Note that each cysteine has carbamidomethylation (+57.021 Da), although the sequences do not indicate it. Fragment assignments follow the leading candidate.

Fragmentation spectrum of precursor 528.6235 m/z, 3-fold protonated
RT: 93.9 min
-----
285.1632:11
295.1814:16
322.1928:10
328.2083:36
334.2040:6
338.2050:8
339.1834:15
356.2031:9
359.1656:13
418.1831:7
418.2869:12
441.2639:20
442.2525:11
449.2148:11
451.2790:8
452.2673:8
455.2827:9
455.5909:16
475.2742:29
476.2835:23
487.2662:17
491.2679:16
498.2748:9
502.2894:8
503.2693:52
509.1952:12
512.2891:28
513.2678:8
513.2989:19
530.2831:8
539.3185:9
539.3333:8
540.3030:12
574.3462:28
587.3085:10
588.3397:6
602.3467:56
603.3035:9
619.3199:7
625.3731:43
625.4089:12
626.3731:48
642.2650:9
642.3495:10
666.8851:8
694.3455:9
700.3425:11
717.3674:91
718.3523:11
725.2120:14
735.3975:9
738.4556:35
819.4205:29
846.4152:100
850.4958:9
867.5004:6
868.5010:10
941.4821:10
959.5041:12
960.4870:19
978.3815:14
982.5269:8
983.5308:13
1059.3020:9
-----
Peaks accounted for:
m/z 512.2891: y4
m/z 625.3731: y5 +L
m/z 738.4556: y6 +L
m/z 867.5004: y7 +E
m/z 982.5269: y8 +D
m/z 285.1632: b2 +RQ
m/z 356.2031: b3 +A
m/z 503.2693: b4 +F
m/z 602.3467: b5 +V
m/z 717.3674: b6 +D
m/z 846.4152: b7 +E
m/z 959.5041: b8 +L
m/z 339.1834: b3-NH3
m/z 700.3425: b6-NH3
m/z 941.4821: b8-H2O
m/z 328.2083: a3
m/z 574.3462: a5
Candidate peptides:
1. RQAFVDELLAFFK, probability 0.99
Elemental formula: C76H114N18O19; Share of listed intensity explained: 48%; Cleavages seen: 8 of 12; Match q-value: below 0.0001; Precursor neutral mass: 1582.849 Da; Order taken from the database: R1-Q2, A10-K13

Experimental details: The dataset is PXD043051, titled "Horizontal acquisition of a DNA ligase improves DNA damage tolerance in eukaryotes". The sample originates from Adineta vaga. Proteolysis: trypsin. Measurements were performed with timsTOF Pro as the instrument.